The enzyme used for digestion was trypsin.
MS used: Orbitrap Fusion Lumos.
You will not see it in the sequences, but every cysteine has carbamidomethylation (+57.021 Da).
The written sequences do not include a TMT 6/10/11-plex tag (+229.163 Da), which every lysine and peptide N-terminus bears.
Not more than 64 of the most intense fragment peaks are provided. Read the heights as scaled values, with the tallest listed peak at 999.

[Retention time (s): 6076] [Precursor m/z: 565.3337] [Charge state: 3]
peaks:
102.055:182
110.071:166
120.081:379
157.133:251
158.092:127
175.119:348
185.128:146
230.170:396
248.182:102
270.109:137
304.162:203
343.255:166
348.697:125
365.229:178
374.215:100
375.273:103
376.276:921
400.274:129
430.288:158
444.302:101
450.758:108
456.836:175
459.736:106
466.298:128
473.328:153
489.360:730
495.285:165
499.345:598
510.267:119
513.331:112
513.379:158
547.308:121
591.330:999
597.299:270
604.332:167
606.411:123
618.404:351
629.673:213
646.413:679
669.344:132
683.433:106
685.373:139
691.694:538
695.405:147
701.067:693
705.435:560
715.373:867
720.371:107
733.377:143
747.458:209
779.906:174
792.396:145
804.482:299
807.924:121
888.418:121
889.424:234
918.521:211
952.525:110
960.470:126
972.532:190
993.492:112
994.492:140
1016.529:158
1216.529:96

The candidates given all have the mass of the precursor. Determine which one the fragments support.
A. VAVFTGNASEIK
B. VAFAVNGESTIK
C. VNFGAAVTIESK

The peptide is VAVFTGNASEIK (A). Ion types: b and y; matched: 10 for A, 3 for B and 2 for C.

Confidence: 0.99
Assignments: 102.06 imm. E; 120.08 imm. F; 230.17 cleaved tag; 376.28 y1; 400.27 b2; 489.36 y2; 499.35 b3; 618.40 y3; 646.41 b4; 705.44 y4; 747.46 b5; 804.48 b6; 918.52 b7; 972.53 b8-NH3